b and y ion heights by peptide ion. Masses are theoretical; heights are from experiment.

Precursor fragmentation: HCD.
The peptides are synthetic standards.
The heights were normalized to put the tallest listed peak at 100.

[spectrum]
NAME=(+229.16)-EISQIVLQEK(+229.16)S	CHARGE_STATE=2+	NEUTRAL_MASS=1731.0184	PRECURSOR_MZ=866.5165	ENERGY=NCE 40
m/z (Th), Abundance, Annotation
359.213, 100, b1
463.308, 29, y2
472.297, 31, b2
559.329, 23, b3
592.350, 13, y3
687.387, 51, b4
720.409, 14, y4
800.472, 34, b5
813.995, 1, b10^2
833.493, 16, y5
899.540, 22, b6
932.561, 10, y6
1012.624, 8, b7
1045.646, 4, y7
1140.683, 4, b8
1173.704, 2, y8
1260.736, 4, y9
1269.725, 2, b9
1373.820, 1, y10

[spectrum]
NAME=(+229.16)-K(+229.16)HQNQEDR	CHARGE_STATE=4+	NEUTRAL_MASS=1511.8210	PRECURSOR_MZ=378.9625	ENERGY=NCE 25
m/z (Th), Abundance, Annotation
175.119, 15, y1
284.853, 15, b3^3
290.146, 19, y2
294.218, 13, b1^2
322.868, 29, b4^3
362.747, 100, b2^2
365.554, 9, b5^3
419.188, 27, y3
426.776, 19, b3^2
483.798, 24, b4^2
547.247, 20, y4
547.827, 6, b5^2
587.428, 4, b1
661.290, 10, y5

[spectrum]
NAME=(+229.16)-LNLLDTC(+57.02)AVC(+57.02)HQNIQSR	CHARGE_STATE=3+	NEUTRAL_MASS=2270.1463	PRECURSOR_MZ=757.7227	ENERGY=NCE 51
m/z (Th), Abundance, Annotation
175.119, 17, y1
262.151, 7, y2
343.254, 36, b1
390.210, 6, y3
457.297, 100, b2
503.294, 4, y4
570.381, 67, b3
617.337, 7, y5
683.465, 17, b4
745.395, 7, y6
798.492, 36, b5
882.454, 2, y7
899.540, 4, b6
1042.485, 2, y8
1059.571, 2, b7

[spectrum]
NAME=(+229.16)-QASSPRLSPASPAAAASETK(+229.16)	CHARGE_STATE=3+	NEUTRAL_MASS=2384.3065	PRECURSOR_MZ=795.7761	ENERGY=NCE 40
m/z (Th), Abundance, Annotation
358.229, 65, b1
376.276, 90, y1
428.746, 39, b6^2
429.266, 33, b2
477.323, 100, y2
516.298, 35, b3
528.804, 10, b8^2
603.330, 71, b4
606.366, 38, y3
612.849, 13, b10^2
656.365, 47, b11^2
693.398, 96, y4
704.891, 13, b12^2
740.409, 92, b13^2
764.435, 89, y5
775.928, 80, b14^2
811.447, 73, b15^2
835.472, 73, y6
846.965, 26, b16^2
890.481, 27, b17^2
891.999, 12, y16^2
906.509, 45, y7
955.003, 9, b18^2
977.547, 32, y8
1005.526, 10, b19^2
1014.550, 40, y19^2
1056.600, 15, b8
1074.599, 68, y9
1161.631, 22, y10
1311.722, 25, b11
1329.721, 25, y12
1416.753, 8, y13

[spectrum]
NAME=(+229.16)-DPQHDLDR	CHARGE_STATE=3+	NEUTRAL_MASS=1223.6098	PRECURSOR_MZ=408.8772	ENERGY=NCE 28
m/z (Th), Abundance, Annotation
175.119, 17, y1
290.146, 3, y2
328.162, 30, y5^2
345.197, 100, b1
354.187, 6, b4^2
392.191, 2, y6^2
403.230, 19, y3
411.701, 16, b5^2
440.717, 41, y7^2
442.250, 7, b2
518.257, 47, y4
525.756, 5, b7^2
570.308, 40, b3
655.316, 33, y5
783.374, 3, y6

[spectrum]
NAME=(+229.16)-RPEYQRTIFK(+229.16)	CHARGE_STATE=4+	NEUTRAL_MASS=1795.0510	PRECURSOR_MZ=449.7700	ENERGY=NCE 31
m/z (Th), Abundance, Annotation
193.639, 19, b1^2
262.176, 11, y2^2
306.687, 18, b3^2
353.868, 26, b6^3
369.242, 18, y4^2
376.276, 70, y1
386.271, 5, b1
387.551, 10, b7^3
388.219, 6, b4^2
425.245, 5, b8^3
447.292, 7, y5^2
452.248, 14, b5^2
470.936, 9, y9^3
474.268, 6, b9^3
511.321, 24, y6^2
523.344, 100, y2
530.298, 2, b6^2
592.853, 43, y7^2
636.428, 17, y3
657.374, 8, y8^2
705.901, 25, y9^2
710.899, 3, b9^2
737.476, 15, y4

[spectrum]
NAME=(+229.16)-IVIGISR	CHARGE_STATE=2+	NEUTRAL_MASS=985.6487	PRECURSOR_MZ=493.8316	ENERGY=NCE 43
m/z (Th), Abundance, Annotation
175.119, 80, y1
262.151, 12, y2
343.254, 73, b1
375.235, 4, y3
432.257, 18, y4
442.323, 81, b2
545.341, 21, y5
555.407, 29, b3
612.428, 100, b4
644.409, 38, y6
725.512, 13, b5

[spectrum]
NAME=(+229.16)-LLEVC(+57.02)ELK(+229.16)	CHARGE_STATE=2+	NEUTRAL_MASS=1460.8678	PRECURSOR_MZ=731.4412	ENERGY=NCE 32
m/z (Th), Abundance, Annotation
343.254, 100, b1
376.276, 71, y1
439.254, 1, y5^2
456.338, 58, b2
489.360, 49, y2
585.381, 99, b3
618.402, 24, y3
684.449, 50, b4
778.433, 71, y4
844.480, 22, b5
877.501, 72, y5
973.523, 51, b6
1006.544, 63, y6
1086.607, 36, b7
1119.628, 88, y7

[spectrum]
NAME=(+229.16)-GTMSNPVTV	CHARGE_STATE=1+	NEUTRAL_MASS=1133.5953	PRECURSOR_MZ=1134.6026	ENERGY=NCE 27
m/z (Th), Abundance, Annotation
287.192, 2, b1
388.239, 6, b2
415.255, 6, y4
519.280, 14, b3
529.298, 2, y5
606.312, 20, b4
720.355, 100, b5
817.408, 10, b6
916.476, 48, b7
1017.524, 49, b8

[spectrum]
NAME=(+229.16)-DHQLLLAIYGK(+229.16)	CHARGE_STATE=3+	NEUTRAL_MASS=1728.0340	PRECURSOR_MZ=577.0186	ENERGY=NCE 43
m/z (Th), Abundance, Annotation
241.632, 4, b2^2
305.661, 100, b3^2
345.197, 6, b1
362.203, 68, b4^2
376.276, 9, y1
418.745, 24, b5^2
433.297, 36, y2
475.287, 3, b6^2
482.256, 31, b2
596.361, 33, y3
610.315, 22, b3
709.445, 9, y4
723.399, 11, b4
780.482, 7, y5
836.483, 7, b5
893.566, 3, y6
949.567, 2, b6
1020.604, 1, b7